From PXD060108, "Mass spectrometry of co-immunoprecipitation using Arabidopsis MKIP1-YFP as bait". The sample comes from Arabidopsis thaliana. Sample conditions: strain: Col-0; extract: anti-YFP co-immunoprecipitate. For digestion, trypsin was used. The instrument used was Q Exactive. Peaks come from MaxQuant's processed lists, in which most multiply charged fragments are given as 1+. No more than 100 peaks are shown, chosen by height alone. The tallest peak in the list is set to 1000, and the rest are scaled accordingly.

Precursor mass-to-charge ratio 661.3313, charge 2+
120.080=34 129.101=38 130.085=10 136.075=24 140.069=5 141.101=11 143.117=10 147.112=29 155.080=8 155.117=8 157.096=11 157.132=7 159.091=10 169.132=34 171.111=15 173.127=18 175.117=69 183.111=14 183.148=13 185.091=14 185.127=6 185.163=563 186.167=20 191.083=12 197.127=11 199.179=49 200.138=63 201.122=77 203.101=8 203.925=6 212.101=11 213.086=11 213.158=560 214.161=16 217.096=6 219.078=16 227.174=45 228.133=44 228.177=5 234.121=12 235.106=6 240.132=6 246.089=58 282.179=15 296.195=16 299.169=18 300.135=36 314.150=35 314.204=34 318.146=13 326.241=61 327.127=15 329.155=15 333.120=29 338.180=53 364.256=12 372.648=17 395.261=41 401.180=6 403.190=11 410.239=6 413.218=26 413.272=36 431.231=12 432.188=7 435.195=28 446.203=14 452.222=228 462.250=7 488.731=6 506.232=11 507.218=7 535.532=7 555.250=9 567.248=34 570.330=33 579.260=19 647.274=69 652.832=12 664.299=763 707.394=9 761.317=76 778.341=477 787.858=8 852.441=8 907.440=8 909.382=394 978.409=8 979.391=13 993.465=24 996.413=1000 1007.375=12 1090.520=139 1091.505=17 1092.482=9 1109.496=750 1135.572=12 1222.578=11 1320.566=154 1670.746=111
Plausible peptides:
1) VLLSMNPDNYR (99%)
Modified residues: none | Cleavages seen: 10 of 10 | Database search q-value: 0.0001
Fragment matches: 996.413 = y8; 664.299 = y5; 1109.496 = y9; 185.163 = a2; 213.158 = b2; 778.341 = y6; 909.382 = y7; 452.222 = y3; 201.122 = internal-LS; 761.317 = y6-NH3; 175.117 = y1; 647.274 = y5-NH3; 326.241 = b3; 246.089 = internal-MN; 338.180 = y2; 199.179 = internal-LL-CO; 227.174 = internal-LL; 395.261 = b4-H2O; 413.272 = b4; 567.248 = y4; 314.204 = internal-LLS; 333.120 = internal-SMN; 435.195 = y3-NH3; 136.075 = Y immonium; 186.167 = a2 M+1; 173.127 = internal-LS-CO; 214.161 = b2 M+1; 219.078 = internal-SM; 296.195 = internal-LLS-H2O; 327.127 = internal-NPD; 183.111 = internal-LS-H2O; 446.203 = internal-LSMN; 185.091 = internal-PD-CO; 979.391 = y8-NH3; 191.083 = internal-SM-CO; 1222.578 = y10; 213.086 = internal-PD; 212.101 = internal-NP; 555.250 = y9++; 978.409 = y8-H2O; 228.177 = internal-LL M+1